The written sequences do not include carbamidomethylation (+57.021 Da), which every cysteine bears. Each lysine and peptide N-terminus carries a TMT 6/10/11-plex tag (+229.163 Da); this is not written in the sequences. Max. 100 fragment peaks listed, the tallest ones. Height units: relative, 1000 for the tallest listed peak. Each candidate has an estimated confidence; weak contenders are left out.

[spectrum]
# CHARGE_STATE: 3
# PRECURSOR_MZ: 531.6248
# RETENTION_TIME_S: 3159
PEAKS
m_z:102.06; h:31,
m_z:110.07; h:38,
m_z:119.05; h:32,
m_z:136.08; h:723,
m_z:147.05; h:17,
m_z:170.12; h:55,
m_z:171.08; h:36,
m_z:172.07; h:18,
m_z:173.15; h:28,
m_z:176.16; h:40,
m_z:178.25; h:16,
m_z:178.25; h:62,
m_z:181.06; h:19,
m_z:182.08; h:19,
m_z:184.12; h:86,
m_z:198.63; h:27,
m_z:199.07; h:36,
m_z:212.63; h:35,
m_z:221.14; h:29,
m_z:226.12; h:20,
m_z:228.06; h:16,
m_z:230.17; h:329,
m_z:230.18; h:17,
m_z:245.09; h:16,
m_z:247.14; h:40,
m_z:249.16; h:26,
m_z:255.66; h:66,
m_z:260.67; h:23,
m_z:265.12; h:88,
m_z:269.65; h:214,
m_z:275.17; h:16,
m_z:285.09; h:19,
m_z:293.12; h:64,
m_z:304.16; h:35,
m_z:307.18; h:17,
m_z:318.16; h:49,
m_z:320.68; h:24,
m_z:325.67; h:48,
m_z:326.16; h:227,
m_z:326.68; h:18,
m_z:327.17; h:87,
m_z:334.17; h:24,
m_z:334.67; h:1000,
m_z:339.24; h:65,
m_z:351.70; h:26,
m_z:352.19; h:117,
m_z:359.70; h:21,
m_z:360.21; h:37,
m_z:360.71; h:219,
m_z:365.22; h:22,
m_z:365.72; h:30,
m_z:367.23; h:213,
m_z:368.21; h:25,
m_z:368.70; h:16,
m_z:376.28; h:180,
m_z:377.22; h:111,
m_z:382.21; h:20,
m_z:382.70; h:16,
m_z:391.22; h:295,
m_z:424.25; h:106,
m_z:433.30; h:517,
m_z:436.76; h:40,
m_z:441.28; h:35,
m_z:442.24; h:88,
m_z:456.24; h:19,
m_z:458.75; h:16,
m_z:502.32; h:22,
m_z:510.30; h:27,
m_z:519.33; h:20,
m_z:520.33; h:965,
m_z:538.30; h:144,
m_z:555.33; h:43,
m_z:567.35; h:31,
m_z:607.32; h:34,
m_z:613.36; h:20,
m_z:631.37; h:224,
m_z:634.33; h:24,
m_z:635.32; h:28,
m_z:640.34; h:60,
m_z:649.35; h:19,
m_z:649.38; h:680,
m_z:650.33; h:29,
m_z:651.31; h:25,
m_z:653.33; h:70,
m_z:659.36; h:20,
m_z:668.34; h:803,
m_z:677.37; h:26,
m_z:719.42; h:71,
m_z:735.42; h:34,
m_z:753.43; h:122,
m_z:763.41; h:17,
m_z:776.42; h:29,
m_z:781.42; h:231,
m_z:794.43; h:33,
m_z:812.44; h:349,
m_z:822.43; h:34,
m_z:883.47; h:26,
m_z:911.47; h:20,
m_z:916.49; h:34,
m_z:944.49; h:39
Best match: not identified

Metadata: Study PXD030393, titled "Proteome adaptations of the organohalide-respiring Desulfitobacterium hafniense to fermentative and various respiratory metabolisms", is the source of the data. Source organism: Desulfitobacterium hafniense DCB-2. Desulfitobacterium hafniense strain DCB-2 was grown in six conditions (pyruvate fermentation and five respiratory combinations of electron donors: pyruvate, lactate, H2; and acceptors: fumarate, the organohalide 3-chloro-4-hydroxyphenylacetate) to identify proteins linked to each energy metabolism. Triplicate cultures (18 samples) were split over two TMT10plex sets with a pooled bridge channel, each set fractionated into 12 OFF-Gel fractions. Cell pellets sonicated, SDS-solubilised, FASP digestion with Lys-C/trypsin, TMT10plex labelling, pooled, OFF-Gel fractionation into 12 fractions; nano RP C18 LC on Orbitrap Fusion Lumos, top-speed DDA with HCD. Experimental condition: strain: DCB-2; material: cells; extract: OFF-Gel peptide fraction; fraction: 09. The proteins had been digested by trypsin. Instrument: Orbitrap Fusion Lumos, HCD.